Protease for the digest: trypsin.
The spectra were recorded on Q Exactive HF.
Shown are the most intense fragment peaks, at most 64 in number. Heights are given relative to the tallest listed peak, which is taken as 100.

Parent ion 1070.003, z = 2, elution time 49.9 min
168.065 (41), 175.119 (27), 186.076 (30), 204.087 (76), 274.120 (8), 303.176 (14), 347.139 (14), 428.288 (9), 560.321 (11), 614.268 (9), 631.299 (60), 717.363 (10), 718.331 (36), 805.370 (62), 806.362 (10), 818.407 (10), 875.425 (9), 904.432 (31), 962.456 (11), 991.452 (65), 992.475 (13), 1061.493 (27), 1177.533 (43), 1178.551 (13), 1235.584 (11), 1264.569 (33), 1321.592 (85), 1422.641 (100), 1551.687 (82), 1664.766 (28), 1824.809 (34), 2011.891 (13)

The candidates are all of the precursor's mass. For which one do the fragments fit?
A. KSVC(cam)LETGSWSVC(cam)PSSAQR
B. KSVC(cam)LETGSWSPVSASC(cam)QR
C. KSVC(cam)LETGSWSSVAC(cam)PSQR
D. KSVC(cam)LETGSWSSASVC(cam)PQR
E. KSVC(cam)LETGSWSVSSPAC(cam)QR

E, that is, KSVC(cam)LETGSWSVSSPAC(cam)QR.

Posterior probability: 0.99
Fragment assignments: 175.119 [y1]; 303.176 [y2]; 631.299 [y5]; 718.331 [y6]; 805.370 [y7]; 904.432 [y8]; 991.452 [y9]; 1177.533 [y10]; 1264.569 [y11]; 1321.592 [y12]; 1422.641 [y13]; 1551.687 [y14]; 1664.766 [y15]; 1824.809 [y16]; 717.363 [b6]; 818.407 [b7]; 875.425 [b8]; 962.456 [b9]; 1235.584 [b11]; 614.268 [y5-17]; 1061.493 [parent-17^2]; 274.120 [int(C(cam)L)]; 347.139 [int(SVC(cam))]